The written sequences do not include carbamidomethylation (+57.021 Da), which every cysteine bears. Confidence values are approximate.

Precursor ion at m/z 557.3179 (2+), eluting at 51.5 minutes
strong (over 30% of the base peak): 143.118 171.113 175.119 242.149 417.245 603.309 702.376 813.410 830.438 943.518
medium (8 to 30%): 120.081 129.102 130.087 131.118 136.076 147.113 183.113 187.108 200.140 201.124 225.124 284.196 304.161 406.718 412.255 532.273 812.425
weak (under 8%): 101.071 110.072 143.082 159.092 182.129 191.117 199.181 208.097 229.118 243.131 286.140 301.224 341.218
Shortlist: {"AVLQVADLER": "near certain, 99%"}
Modifications: none; Chemical formula: C48H84N14O16; Monoisotopic mass: 1112.6190 Da; Precursor error: +2.0 ppm; Intensity explained: 78%; Cleavages seen: 8 of 9; Protein: T-complex protein 1 subunit epsilon (PHATRDRAFT_21430, B7G2T8); Position in protein: 188-197
Peak labels: 101.071 imm Q, 143.118 a2, 171.113 b2, 175.119 y1, 201.124 DL-28 internal, 225.124 LE-18 internal, 229.118 DL internal, 242.149 LQ internal, 243.131 LE internal, 284.196 b3, 286.140 VAD internal, 304.161 y2, 341.218 VLQ internal, 406.718 y7-18^2, 412.255 b4, 417.245 y3, 532.273 y4, 603.309 y5, 702.376 y6, 812.425 y7-18, 813.410 y7-17, 830.438 y7, 943.518 y8

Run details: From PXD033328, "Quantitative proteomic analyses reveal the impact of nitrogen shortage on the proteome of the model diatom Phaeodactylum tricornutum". The sample was sourced from Phaeodactylum tricornutum. Experimental condition: strain: Pt1 CCMP2561; material: cells; time: 7 days. Protease used: trypsin. Instrument: Q Exactive HF; fragmentation: HCD.